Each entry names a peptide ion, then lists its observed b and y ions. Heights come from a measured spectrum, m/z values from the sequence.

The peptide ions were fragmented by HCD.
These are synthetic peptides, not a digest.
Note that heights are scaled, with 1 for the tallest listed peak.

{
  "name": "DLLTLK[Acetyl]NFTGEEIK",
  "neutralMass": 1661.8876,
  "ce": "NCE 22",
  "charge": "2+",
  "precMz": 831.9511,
  "data": [[147.113, 0.23, "y1+"], [229.118, 0.46, "b2+"], [260.197, 0.16, "y2+"], [342.202, 0.36, "b3+"], [389.239, 0.18, "y3+"], [443.250, 0.39, "b4+"], [518.282, 0.08, "y4+"], [554.288, 0.08, "y9++"], [556.334, 0.19, "b5+"], [575.304, 0.34, "y5+"], [610.830, 0.09, "y10++"], [661.354, 0.72, "y11++"], [676.351, 0.26, "y6+"], [717.896, 0.71, "y12++"], [726.440, 0.35, "b6+"], [774.438, 0.01, "y13++"], [823.420, 0.76, "y7+"], [840.483, 0.08, "b7+"], [937.463, 0.93, "y8+"], [987.551, 0.14, "b8+"], [1088.599, 0.12, "b9+"], [1107.568, 1.00, "y9+"], [1145.620, 0.02, "b10+"], [1220.652, 0.50, "y10+"], [1274.663, 0.09, "b11+"], [1321.700, 0.74, "y11+"], [1403.705, 0.10, "b12+"], [1434.784, 0.06, "y12+"], [1516.789, 0.10, "b13+"]]
}

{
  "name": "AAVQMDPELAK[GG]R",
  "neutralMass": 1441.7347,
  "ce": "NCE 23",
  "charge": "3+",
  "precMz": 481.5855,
  "data": [[143.081, 0.22, "b2+"], [175.119, 0.07, "y1+"], [242.150, 0.16, "b3+"], [244.651, 0.03, "y3++"], [301.193, 0.15, "y4++"], [370.208, 0.09, "b4+"], [414.240, 1.00, "y6++"], [417.257, 0.18, "y2+"], [471.754, 0.13, "y7++"], [488.294, 0.57, "y3+"], [501.249, 0.08, "b5+"], [537.274, 0.29, "y8++"], [601.303, 0.39, "y9++"], [601.378, 0.33, "y4+"], [616.276, 0.24, "b6+"], [650.838, 0.45, "y10++"], [686.356, 0.09, "y11++"], [713.329, 0.04, "b7+"], [730.421, 0.07, "y5+"], [827.473, 0.29, "y6+"], [842.371, 0.20, "b8+"], [942.500, 0.12, "y7+"], [955.455, 0.03, "b9+"], [1073.541, 0.10, "y8+"]]
}

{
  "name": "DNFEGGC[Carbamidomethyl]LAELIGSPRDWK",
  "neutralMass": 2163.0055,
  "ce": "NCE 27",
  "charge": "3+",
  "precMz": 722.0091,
  "data": [[147.113, 0.02, "y1+"], [230.077, 0.53, "b2+"], [333.192, 0.17, "y2+"], [377.146, 0.14, "b3+"], [423.217, 0.02, "y7++"], [479.759, 0.02, "y8++"], [506.188, 0.03, "b4+"], [536.301, 0.02, "y9++"], [600.822, 0.03, "y10++"], [636.341, 0.06, "y11++"], [692.883, 0.06, "y12++"], [701.373, 0.08, "y5+"], [772.898, 0.06, "y13++"], [788.405, 0.06, "y6+"], [801.409, 0.14, "y14++"], [829.920, 1.00, "y15++"], [845.426, 0.27, "y7+"], [894.441, 0.50, "y16++"], [958.510, 0.12, "y8+"], [967.975, 0.30, "y17++"], [1071.595, 0.07, "y9+"], [1200.637, 0.06, "y10+"], [1271.674, 0.05, "y11+"], [1384.758, 0.01, "y12+"]]
}

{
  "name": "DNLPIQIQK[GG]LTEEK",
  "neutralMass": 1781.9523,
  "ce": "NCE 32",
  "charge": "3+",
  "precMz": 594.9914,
  "data": [[147.113, 0.09, "y1+"], [230.077, 1.00, "b2+"], [276.155, 0.08, "y2+"], [343.161, 0.05, "b3+"], [405.198, 0.05, "y3+"], [431.237, 0.02, "y6++"], [506.246, 0.14, "y4+"], [551.809, 0.04, "y8++"], [553.298, 0.02, "b5+"], [615.838, 0.09, "y9++"], [619.330, 0.12, "y5+"], [672.380, 0.08, "y10++"], [720.906, 0.69, "y11++"], [777.448, 0.13, "y12++"], [861.468, 0.14, "y6+"], [989.526, 0.17, "y7+"], [1102.610, 0.21, "y8+"], [1230.669, 0.19, "y9+"], [1343.753, 0.04, "y10+"]]
}

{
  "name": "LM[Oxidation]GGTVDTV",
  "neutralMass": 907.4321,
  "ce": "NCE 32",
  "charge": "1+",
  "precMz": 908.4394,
  "data": [[219.134, 0.15, "y2+"], [261.127, 1.00, "b2+"], [318.148, 0.30, "b3+"], [334.161, 0.10, "y3+"], [375.170, 0.35, "b4+"], [433.229, 0.02, "y4+"], [476.217, 0.32, "b5+"], [534.277, 0.03, "y5+"], [575.286, 0.20, "b6+"], [648.320, 0.13, "y7+"], [690.313, 0.31, "b7+"], [791.360, 0.09, "b8+"], [795.355, 0.06, "y8+"]]
}

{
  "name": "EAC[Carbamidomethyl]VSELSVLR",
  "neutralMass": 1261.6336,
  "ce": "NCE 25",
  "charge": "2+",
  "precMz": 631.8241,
  "data": [[175.119, 0.05, "y1+"], [201.087, 0.04, "b2+"], [288.203, 0.07, "y2+"], [361.118, 0.19, "b3+"], [387.271, 0.06, "y3+"], [460.186, 0.05, "b4+"], [474.303, 0.20, "y4+"], [531.784, 0.23, "y9++"], [547.218, 0.01, "b5+"], [567.303, 0.02, "y10++"], [587.388, 0.18, "y5+"], [676.261, 0.01, "b6+"], [716.430, 0.19, "y6+"], [789.345, 0.01, "b7+"], [803.462, 1.00, "y7+"], [902.531, 0.32, "y8+"], [1062.561, 0.12, "y9+"]]
}

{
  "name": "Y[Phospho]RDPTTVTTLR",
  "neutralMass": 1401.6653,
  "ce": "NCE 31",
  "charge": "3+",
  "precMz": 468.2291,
  "data": [[175.119, 0.13, "y1+"], [245.653, 0.01, "y4++"], [288.203, 0.07, "y2+"], [357.136, 0.03, "b5++"], [389.251, 0.24, "y3+"], [400.138, 0.04, "b2+"], [490.298, 1.00, "y4+"], [515.165, 0.52, "b3+"], [589.367, 0.35, "y5+"], [612.218, 0.08, "b4+"], [690.414, 0.28, "y6+"], [713.265, 0.09, "b5+"], [814.313, 0.07, "b6+"]]
}

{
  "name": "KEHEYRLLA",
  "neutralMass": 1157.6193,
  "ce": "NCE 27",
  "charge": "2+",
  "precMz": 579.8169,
  "data": [[203.139, 0.04, "y2+"], [258.145, 0.08, "b2+"], [395.204, 0.12, "b3+"], [422.209, 0.03, "b6++"], [451.248, 1.00, "y7++"], [472.324, 0.04, "y4+"], [478.751, 0.09, "b7++"], [515.769, 0.27, "y8++"], [524.246, 0.08, "b4+"], [535.293, 0.65, "b8++"], [635.388, 0.25, "y5+"], [764.430, 0.31, "y6+"], [901.489, 0.53, "y7+"], [1030.532, 0.29, "y8+"]]
}

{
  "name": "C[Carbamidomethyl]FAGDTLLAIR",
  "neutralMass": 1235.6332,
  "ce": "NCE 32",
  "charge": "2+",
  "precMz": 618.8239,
  "data": [[175.119, 0.11, "y1+"], [288.203, 0.05, "y2+"], [308.106, 0.34, "b2+"], [359.240, 0.10, "y3+"], [379.143, 0.26, "b3+"], [472.324, 0.10, "y4+"], [551.192, 0.01, "b5+"], [585.408, 0.08, "y5+"], [686.456, 0.29, "y6+"], [801.483, 0.12, "y7+"], [858.504, 0.62, "y8+"], [929.541, 1.00, "y9+"], [1076.610, 0.09, "y10+"]]
}

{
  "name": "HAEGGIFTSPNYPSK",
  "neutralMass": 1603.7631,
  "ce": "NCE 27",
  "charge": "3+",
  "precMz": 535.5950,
  "data": [[147.113, 0.03, "y1+"], [209.103, 0.08, "b2+"], [234.145, 0.04, "y2+"], [331.198, 0.25, "y3+"], [338.146, 0.02, "b3+"], [353.182, 0.31, "y6++"], [356.674, 0.05, "b7++"], [396.698, 0.11, "y7++"], [407.198, 0.13, "b8++"], [452.189, 0.23, "b5+"], [494.261, 0.08, "y4+"], [520.756, 0.02, "y9++"], [565.273, 1.00, "b6+"], [608.304, 0.06, "y5+"], [637.794, 0.02, "b12++"], [705.357, 0.92, "y6+"], [712.341, 0.39, "b7+"], [792.389, 0.39, "y7+"], [813.389, 0.06, "b8+"], [893.436, 0.36, "y8+"], [900.421, 0.05, "b9+"], [1040.505, 0.04, "y9+"], [1111.517, 0.01, "b11+"]]
}